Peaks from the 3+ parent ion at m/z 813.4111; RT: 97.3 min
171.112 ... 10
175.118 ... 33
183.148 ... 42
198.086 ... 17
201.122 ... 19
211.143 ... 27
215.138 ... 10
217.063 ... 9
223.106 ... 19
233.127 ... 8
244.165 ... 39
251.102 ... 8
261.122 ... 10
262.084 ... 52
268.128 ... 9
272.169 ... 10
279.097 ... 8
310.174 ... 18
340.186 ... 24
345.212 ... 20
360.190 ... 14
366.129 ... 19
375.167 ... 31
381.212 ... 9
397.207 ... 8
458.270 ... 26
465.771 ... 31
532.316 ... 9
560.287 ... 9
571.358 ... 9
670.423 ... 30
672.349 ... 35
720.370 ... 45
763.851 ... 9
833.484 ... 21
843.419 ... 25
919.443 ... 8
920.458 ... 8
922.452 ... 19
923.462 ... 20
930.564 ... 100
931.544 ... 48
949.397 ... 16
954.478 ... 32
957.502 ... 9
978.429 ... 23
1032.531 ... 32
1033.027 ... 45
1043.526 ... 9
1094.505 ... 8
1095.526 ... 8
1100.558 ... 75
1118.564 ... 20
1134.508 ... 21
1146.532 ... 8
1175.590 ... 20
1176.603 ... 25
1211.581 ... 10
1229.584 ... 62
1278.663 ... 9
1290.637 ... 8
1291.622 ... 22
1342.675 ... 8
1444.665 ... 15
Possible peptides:
* M(ox)NLGVGAYRDDN(deam)GKPYVLPSVR (prob. 40%)
Neutral mass: 2437.211 Da
Marked peaks:
171.112 ... 10 (unassigned)
175.118 ... 33 (y1)
183.148 ... 42 (unassigned)
198.086 ... 17 (b2-CH4SO)
201.122 ... 19 (unassigned)
211.143 ... 27 (unassigned)
215.138 ... 10 (unassigned)
217.063 ... 9 (unassigned)
223.106 ... 19 (unassigned)
233.127 ... 8 (unassigned)
244.165 ... 39 (unassigned)
251.102 ... 8 (unassigned)
261.122 ... 10 (unassigned)
262.084 ... 52 (b2)
268.128 ... 9 (unassigned)
272.169 ... 10 (unassigned)
279.097 ... 8 (unassigned)
310.174 ... 18 (unassigned)
340.186 ... 24 (unassigned)
345.212 ... 20 (unassigned)
360.190 ... 14 (internal PYV)
366.129 ... 19 (unassigned)
375.167 ... 31 (b3)
381.212 ... 9 (unassigned)
397.207 ... 8 (unassigned)
458.270 ... 26 (y4)
465.771 ... 31 (y8^2+)
532.316 ... 9 (unassigned)
560.287 ... 9 (unassigned)
571.358 ... 9 (y5)
670.423 ... 30 (y6)
672.349 ... 35 (unassigned)
720.370 ... 45 (unassigned)
763.851 ... 9 (unassigned)
833.484 ... 21 (y7)
843.419 ... 25 (unassigned)
919.443 ... 8 (unassigned)
920.458 ... 8 (unassigned)
922.452 ... 19 (unassigned)
923.462 ... 20 (unassigned)
930.564 ... 100 (unassigned)
931.544 ... 48 (unassigned)
949.397 ... 16 (unassigned)
954.478 ... 32 (y17^2+)
957.502 ... 9 (unassigned)
978.429 ... 23 (unassigned)
1032.531 ... 32 (y19^2+)
1033.027 ... 45 (y19^2+ iso1)
1043.526 ... 9 (unassigned)
1094.505 ... 8 (unassigned)
1095.526 ... 8 (unassigned)
1100.558 ... 75 (unassigned)
1118.564 ... 20 (unassigned)
1134.508 ... 21 (unassigned)
1146.532 ... 8 (unassigned)
1175.590 ... 20 (unassigned)
1176.603 ... 25 (unassigned)
1211.581 ... 10 (unassigned)
1229.584 ... 62 (unassigned)
1278.663 ... 9 (unassigned)
1290.637 ... 8 (unassigned)
1291.622 ... 22 (unassigned)
1342.675 ... 8 (unassigned)
1444.665 ... 15 (unassigned)

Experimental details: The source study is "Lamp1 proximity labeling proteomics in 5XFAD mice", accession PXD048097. The sample was sourced from Mus musculus. Conditions of this sample: treatment: proximity labeling with Lamp1 bait. Enzymatic digestion was performed using trypsin. The measurements used Q Exactive as the mass spectrometer and HCD for fragmentation.